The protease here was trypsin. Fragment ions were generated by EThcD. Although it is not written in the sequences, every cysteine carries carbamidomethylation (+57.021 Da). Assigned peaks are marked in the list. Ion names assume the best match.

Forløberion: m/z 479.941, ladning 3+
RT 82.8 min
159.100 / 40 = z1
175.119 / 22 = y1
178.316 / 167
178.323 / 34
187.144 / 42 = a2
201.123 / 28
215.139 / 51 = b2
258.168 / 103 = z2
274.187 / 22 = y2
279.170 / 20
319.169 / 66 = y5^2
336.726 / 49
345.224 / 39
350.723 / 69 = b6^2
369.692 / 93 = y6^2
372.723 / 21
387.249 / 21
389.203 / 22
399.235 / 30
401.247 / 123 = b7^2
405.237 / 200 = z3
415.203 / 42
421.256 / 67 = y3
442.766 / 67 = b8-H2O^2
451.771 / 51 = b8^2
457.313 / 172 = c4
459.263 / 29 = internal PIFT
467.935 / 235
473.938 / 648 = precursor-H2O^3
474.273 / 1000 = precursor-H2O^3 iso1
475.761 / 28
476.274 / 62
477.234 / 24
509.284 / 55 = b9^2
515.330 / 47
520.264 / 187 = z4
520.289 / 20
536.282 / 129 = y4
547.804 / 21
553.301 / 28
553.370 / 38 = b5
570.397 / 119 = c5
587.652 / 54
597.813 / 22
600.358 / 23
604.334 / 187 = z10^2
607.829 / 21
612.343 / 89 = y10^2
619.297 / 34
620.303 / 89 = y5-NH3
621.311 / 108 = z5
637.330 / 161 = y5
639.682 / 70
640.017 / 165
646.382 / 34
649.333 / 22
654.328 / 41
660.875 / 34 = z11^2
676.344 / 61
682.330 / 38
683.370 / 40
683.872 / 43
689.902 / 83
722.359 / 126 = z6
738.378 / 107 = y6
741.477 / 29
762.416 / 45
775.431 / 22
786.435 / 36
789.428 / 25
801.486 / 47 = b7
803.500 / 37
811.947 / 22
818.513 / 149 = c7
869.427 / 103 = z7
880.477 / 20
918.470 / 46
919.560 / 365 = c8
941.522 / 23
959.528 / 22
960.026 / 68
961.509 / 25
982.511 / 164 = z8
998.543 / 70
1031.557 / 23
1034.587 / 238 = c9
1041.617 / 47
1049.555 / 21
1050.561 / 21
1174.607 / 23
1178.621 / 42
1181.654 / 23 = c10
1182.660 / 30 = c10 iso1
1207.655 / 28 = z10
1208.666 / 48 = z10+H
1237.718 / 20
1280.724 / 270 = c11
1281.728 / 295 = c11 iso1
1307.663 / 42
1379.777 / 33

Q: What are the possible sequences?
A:
  TLKPIFTTDFVR	near certain

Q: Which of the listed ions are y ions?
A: y1, y2, y3, y4, y5, y6 and y10.

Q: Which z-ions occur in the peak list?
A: z1, z2, z3, z4, z5, z6, z7, z8, z10 and z11.

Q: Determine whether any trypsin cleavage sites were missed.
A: Missed cleavages: none.

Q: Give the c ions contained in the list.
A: c4, c5, c7, c8, c9, c10 and c11.